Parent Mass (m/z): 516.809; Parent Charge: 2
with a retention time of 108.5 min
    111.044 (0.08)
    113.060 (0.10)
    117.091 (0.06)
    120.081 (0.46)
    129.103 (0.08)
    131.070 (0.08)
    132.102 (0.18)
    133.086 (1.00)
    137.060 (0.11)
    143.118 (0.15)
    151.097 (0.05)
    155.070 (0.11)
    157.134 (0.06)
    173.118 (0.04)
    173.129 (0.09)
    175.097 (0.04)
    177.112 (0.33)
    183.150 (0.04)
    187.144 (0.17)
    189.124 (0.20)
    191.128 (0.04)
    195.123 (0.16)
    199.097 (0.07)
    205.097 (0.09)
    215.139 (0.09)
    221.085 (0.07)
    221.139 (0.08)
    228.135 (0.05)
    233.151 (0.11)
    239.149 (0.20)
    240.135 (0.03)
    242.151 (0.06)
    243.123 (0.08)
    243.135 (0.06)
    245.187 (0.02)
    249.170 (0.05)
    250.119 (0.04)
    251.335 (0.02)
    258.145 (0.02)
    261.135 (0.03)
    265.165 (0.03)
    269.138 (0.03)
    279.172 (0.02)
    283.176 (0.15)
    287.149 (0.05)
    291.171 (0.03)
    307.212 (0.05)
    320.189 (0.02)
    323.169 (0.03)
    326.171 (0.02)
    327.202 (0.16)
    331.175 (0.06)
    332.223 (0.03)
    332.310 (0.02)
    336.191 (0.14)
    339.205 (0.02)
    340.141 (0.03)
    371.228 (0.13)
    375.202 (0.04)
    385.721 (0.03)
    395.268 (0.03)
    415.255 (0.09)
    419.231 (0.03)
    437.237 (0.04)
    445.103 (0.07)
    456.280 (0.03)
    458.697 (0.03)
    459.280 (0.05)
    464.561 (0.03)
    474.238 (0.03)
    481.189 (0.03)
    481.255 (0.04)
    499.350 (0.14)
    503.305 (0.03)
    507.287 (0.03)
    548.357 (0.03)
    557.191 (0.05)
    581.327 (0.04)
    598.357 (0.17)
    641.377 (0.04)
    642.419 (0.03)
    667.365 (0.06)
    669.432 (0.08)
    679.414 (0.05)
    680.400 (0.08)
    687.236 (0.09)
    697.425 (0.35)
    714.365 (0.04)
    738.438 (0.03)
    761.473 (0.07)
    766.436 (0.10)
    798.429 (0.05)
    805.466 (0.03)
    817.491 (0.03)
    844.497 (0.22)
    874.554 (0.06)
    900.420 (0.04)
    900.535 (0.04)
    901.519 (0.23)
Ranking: {"KELNLVFGL": "99%"}
Formula: C49H81N11O13 | Calculated mass: 1031.6015 Da | Explained intensity: 30% | From protein: Lysosomal dipeptide transporter MFSD1 (MFSD1, Q9H3U5) | Protein positions: 168-176 | Protein's organism: Homo sapiens | Observed mass: 1031.603 Da | Residues the ladder does not order: K1-E2, N4-L5
Ions assigned:
| m/z | ion |
|---|---|
| 120.08 | imm F |
| 132.10 | y1 |
| 189.12 | y2 |
| 240.14 | b2-H2O |
| 258.15 | b2 |
| 291.17 | b5-NH3++ |
| 327.20 | int NLV |
| 336.19 | y3 |
| 371.23 | b3 |
| 581.33 | b5-NH3 |
| 598.36 | b5 |
| 669.43 | a6 |
| 679.41 | b6-H2O |
| 680.40 | b6-NH3 |
| 697.43 | b6 |
| 844.50 | b7 |
| 901.52 | b8 |

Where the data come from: Derived from Homo sapiens. Conditions of this sample: material: primary tumor tissue (colon); clinical group: colorectal adenocarcinoma; extract: HLA class I peptides (W6/32 immunoprecipitation). There was no protease digestion in this experiment. Data were collected on Orbitrap Ascend.